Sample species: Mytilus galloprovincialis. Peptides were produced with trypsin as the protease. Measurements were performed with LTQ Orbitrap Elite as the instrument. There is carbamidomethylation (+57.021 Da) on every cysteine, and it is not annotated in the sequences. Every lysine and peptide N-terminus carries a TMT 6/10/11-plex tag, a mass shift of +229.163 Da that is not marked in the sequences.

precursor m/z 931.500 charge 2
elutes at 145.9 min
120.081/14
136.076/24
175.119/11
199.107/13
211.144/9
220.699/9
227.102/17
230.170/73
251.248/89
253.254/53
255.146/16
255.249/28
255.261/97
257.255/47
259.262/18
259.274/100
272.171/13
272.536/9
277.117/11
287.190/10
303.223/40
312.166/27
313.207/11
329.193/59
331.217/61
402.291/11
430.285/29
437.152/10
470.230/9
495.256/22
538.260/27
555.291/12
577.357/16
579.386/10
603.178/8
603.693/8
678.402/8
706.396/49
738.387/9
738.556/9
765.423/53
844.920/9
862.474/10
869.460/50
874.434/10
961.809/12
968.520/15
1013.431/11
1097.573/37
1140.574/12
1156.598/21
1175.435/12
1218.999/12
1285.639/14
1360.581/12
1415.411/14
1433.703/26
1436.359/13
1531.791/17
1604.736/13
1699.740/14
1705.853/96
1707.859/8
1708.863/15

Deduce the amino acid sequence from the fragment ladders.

From precursor m/z 931.500 and charge 2+, the neutral mass comes to 1860.985 Da.

y series (read from the C-terminus; start 19.018, water plus a proton):
y1 175.119: +156.101 = R
y2 272.171: +97.052 = P
y3 329.193: +57.022 = G
y5 555.291: +226.098 = a gap consistent with E + P
y7 765.423: +210.132 = a gap consistent with L/I + P
y? 1156.598: +391.175 = a stretch that the mass alone does not identify
y? 1285.639: +129.041 = E
The gap from the last y ion to the whole peptide (MH+) is 576.35, which corresponds to a stretch that the mass alone does not identify

b series, read from the N-terminus, starting from a proton (1.007):
b1 331.217: +330.210 = T with the terminal +229.16
b2 430.285: +99.068 = V
b3 577.357: +147.072 = F
b4 706.396: +129.039 = E
b5 869.460: +163.064 = Y
b6 968.520: +99.060 = V
b7 1097.573: +129.053 = E

Reading, N- to C-terminus: TVFEYVE<gap 210.132><gap 226.098>GPR (unresolved stretches are given as masses).

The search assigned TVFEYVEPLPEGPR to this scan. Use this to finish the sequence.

210.132 Da is PL, whose residues add up to 210.137.
226.098 Da is PE, whose residues add up to 226.095.
The peptide's calculated mass is 1860.982 Da.

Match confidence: 99%
Identified fragments: 120.081 -> immonium F, 136.076 -> immonium Y, 175.119 -> y(1), 230.170 -> intact tag, 255.146 -> y(2)-17, 272.171 -> y(2), 303.223 -> a(1), 312.166 -> y(3)-17, 329.193 -> y(3), 331.217 -> b(1), 402.291 -> a(2), 430.285 -> b(2), 538.260 -> y(5)-17, 555.291 -> y(5), 577.357 -> b(3), 678.402 -> a(4), 706.396 -> b(4), 765.423 -> y(7), 869.460 -> b(5), 968.520 -> b(6), 1097.573 -> b(7), 1156.598 -> y(10), 1285.639 -> y(11)